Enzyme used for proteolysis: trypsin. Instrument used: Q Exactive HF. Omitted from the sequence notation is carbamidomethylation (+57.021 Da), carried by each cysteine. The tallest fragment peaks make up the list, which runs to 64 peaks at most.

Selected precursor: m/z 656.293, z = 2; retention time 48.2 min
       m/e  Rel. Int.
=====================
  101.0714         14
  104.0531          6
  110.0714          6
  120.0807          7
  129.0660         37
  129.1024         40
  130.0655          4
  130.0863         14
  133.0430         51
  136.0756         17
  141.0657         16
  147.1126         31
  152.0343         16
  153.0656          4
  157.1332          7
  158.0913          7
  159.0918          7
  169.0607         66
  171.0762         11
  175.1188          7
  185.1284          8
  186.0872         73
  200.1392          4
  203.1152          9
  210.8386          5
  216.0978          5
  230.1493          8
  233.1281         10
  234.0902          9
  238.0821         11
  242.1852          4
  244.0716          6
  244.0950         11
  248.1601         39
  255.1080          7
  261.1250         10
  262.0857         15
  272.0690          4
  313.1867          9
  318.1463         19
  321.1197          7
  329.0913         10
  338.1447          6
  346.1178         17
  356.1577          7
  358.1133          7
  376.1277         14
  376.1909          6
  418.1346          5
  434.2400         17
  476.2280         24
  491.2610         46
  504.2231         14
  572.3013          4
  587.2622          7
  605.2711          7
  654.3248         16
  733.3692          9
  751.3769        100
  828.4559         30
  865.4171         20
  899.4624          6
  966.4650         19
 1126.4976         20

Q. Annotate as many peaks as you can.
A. 147.11 [y1 +K]; 248.16 [y2 +T]; 434.24 [y3 +W]; 491.26 [y4 +G]; 654.32 [y5 +Y]; 751.38 [y6 +P]; 376.19 [y6++]; 865.42 [y7 +N]; 966.47 [y8 +T]; 1126.50 [y9 +C]; 186.09 [b2 +GQ]; 346.12 [b3 +C]; 129.10 [y1-H2O]; 130.09 [y1-NH3]; 230.15 [y2-H2O]; 733.37 [y6-H2O]; 169.06 [b2-NH3]; 329.09 [b3-NH3]; 158.09 [a2]; 216.10 [internal TN]; 233.13 [internal PY-CO]; 234.09 [internal CT-CO]; 261.13 [internal PY]; 262.09 [internal CT]; 318.15 [internal PYG]; 376.13 [internal CTN]; 504.22 [internal PYGW]; 605.27 [internal PYGWT]; 101.07 [Imm-Q]; 133.04 [Imm-C(cam)]; 136.08 [Imm-Y]; 159.09 [Imm-W]

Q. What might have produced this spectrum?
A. {"GQCTNPYGWTK": "99%"}